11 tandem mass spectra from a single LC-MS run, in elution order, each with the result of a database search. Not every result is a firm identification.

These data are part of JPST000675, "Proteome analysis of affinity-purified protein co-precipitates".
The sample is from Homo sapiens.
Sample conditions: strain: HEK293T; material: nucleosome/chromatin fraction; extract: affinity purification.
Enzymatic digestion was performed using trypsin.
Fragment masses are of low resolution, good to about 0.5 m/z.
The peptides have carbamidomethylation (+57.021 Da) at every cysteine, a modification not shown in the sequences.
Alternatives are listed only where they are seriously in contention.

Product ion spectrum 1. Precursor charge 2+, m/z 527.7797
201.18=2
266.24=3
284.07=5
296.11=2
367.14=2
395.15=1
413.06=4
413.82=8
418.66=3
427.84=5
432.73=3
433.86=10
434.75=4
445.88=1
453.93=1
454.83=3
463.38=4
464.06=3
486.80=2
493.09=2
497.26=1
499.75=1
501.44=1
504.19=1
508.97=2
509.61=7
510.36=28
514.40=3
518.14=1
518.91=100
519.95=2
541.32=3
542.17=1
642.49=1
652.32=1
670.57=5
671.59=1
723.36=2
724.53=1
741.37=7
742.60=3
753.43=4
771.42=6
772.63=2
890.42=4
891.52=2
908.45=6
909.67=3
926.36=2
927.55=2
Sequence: EALAEKEHK, confident, 99%
Annotated peaks:
y2-H2O 266.24
y2 284.07
b4-H2O 367.14
y3 413.06
y7^2 427.84
y8^2 463.38
b5 514.40
prec-H2O^2 518.91
y4 541.32
y4 M+1 542.17
y6 741.37
b7-H2O 753.43
b7 771.42
b8-H2O 890.42

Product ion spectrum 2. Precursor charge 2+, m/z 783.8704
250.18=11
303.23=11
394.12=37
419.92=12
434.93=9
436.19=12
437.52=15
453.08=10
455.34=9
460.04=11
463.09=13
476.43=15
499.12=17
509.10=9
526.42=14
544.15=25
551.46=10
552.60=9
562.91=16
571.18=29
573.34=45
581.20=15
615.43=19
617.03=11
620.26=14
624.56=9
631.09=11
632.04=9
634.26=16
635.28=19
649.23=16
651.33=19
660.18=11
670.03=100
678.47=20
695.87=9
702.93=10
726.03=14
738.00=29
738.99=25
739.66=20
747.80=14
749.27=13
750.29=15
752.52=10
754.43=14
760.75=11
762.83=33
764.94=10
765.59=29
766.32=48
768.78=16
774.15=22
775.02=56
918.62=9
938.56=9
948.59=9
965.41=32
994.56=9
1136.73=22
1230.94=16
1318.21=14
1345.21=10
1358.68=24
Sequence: none found

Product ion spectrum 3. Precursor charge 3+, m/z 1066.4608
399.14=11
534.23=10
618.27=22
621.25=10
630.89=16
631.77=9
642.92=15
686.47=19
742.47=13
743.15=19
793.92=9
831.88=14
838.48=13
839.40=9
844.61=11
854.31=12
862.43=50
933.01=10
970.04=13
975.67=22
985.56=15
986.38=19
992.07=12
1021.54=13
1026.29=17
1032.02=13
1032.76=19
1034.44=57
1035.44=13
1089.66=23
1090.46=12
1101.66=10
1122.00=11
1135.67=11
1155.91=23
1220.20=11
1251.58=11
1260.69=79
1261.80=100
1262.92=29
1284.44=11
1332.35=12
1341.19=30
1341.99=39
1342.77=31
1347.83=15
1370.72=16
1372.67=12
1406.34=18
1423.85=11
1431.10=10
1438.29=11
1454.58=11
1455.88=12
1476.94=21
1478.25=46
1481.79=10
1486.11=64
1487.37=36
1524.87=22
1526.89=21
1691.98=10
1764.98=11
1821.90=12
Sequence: NICEGGEEMDNKFGVEQPEGDEDLTKEK, fairly confident, 90%
Annotated peaks:
y5 618.27
y11^2 630.89
b7-NH3 743.15
b15-H2O^2 831.88
y7 862.43
y18^2 1032.02
y9 1034.44
y9 M+1 1035.44
y19^2 1089.66
y11 1260.69
y22^2 1284.44
y24^2 1341.19
y26^2 1486.11

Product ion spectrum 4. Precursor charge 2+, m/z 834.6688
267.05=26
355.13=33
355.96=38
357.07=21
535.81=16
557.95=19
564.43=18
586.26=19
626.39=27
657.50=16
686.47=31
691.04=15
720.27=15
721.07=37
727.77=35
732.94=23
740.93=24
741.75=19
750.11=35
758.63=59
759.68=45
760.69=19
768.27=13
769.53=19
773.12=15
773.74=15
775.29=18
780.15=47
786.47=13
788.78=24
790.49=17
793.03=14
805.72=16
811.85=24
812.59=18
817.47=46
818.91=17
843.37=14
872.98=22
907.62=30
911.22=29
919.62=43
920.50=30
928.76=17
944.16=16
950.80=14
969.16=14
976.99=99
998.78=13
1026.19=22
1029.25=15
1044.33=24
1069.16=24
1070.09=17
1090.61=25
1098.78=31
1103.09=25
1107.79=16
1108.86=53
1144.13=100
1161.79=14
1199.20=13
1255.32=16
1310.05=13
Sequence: no peptide assigned

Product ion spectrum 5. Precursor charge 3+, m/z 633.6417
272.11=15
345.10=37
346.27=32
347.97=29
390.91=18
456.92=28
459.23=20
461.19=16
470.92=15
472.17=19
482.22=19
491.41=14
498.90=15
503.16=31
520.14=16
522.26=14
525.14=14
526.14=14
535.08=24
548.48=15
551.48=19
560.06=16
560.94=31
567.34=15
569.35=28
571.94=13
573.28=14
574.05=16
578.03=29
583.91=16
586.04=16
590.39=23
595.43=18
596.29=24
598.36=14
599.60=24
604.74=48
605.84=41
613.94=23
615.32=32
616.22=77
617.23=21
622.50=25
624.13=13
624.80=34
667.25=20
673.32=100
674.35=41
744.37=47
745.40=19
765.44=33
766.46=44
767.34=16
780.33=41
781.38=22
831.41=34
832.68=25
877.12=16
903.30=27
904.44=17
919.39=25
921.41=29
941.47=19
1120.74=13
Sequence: RDMYTICQSAGLDGLAK, confident, 99%
Annotated peaks:
b2 272.11
b6^2 390.91
y5 503.16
b9-H2O^2 569.35
b10-H2O^2 604.74
b10^2 613.94
y6 616.22
y6 M+1 617.23
b5 or y13^2 667.25
y7 673.32
y7 M+1 674.35
y8 744.37
y8 M+1 745.40
b6 780.33
b6 M+1 781.38
y9 831.41
b16^2 877.12
y10-H2O 941.47

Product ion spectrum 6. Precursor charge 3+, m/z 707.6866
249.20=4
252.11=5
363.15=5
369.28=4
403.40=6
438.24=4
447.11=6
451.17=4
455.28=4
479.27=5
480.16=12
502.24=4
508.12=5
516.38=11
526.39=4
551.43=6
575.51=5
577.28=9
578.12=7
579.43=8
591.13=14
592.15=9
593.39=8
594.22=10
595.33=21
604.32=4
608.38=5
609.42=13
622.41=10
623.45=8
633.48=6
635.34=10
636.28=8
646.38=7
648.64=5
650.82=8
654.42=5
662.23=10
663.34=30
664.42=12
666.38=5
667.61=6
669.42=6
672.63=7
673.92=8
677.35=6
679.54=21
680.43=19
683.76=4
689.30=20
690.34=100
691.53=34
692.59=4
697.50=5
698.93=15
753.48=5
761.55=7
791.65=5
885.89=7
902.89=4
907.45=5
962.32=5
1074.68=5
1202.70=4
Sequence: KGEPGMHGAPGPMGPKGPPGHK, tentative, 55%
Annotated peaks:
b7^2 369.28
y4 438.24
b5-H2O 451.17
y16^2 761.55
b10 962.32

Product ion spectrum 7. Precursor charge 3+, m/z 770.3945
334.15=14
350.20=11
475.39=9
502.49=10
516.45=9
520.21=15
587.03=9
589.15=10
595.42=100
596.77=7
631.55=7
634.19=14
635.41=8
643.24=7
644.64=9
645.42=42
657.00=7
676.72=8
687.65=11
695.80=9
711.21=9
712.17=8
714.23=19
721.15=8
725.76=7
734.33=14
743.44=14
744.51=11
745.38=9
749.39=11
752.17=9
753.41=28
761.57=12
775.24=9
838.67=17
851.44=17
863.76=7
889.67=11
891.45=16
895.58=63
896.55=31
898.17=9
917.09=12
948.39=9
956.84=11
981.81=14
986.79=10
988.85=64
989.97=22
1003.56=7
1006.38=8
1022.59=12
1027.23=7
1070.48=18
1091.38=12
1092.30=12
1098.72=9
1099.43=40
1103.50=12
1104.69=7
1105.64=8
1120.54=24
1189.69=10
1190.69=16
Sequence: LGYWNQQMVPIKEM[Oxidation]TDVLK, confident, 99%
Annotated peaks:
b3 334.15
b4 520.21
y10^2 595.42
b5 634.19
b11-H2O^2 657.00
y14^2 838.67
y7 851.44
y15^2 895.58
y16^2 988.85
b8-H2O 1003.56
y17^2 1070.48
y18^2 1098.72
b9 1120.54
y10 1189.69

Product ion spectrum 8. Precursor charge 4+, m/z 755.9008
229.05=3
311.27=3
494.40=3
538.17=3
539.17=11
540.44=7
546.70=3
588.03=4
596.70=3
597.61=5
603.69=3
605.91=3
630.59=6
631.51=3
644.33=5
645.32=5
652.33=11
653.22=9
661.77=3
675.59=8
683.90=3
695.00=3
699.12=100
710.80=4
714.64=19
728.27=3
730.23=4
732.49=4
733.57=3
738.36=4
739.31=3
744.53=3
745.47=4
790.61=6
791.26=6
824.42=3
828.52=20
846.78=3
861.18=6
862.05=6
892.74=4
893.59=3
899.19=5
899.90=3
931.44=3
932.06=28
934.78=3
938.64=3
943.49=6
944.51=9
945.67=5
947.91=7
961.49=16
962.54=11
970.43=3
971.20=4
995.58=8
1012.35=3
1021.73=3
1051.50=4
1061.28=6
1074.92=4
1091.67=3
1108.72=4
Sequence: unidentified

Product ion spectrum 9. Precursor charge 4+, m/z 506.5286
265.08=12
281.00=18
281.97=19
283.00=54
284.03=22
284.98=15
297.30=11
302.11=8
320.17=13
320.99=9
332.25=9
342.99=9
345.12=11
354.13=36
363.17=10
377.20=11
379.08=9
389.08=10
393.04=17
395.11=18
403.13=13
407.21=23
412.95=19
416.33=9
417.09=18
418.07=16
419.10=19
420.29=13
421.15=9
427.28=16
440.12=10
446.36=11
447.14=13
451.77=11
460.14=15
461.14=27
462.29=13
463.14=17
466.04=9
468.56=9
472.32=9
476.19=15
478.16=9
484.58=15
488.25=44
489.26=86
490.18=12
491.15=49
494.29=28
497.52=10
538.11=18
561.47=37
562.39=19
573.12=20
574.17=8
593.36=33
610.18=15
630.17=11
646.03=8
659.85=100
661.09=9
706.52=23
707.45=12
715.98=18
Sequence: KGPEFTKDFAPVIVEAFK, confident, 99%
Annotated peaks:
b3 283.00
y13^3 489.26
y4 494.29
y5 593.36
y6 706.52
y6 M+1 707.45
b13^2 715.98

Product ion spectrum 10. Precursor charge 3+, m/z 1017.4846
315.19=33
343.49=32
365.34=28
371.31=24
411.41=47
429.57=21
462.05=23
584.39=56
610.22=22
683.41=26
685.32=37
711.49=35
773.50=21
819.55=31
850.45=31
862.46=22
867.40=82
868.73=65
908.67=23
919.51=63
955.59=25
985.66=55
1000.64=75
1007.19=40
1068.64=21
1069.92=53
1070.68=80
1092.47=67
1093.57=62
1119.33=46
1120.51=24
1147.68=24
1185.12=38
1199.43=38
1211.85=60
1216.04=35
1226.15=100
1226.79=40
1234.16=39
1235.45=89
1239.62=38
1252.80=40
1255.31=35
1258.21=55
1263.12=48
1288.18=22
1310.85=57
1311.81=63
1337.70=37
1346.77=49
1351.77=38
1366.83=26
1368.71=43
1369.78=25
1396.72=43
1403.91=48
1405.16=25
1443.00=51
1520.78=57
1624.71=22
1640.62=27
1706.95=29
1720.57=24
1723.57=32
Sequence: VSGVPSSCSSSSLENMLLFNSPSVGPDAPK, fairly confident, 90%
Annotated peaks:
y3 315.19
y6 584.39
y7 683.41
y9 867.40
y17^2 908.67
y11 1068.64
b21^2 1092.47
b24^2 1234.16
b13 1235.45
b27^2 1368.71
b28^2 or y27^2 1403.91

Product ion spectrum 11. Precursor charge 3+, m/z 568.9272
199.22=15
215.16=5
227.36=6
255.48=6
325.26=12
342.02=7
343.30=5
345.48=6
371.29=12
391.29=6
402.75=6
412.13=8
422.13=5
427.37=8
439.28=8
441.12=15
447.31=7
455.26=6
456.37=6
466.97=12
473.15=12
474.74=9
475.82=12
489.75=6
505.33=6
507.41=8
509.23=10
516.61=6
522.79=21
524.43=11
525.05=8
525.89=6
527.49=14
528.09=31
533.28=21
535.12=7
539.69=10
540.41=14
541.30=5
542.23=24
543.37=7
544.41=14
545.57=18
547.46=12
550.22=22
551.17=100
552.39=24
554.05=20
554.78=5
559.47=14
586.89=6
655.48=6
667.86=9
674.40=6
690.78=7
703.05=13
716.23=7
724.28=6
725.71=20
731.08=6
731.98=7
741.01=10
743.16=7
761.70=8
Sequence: none found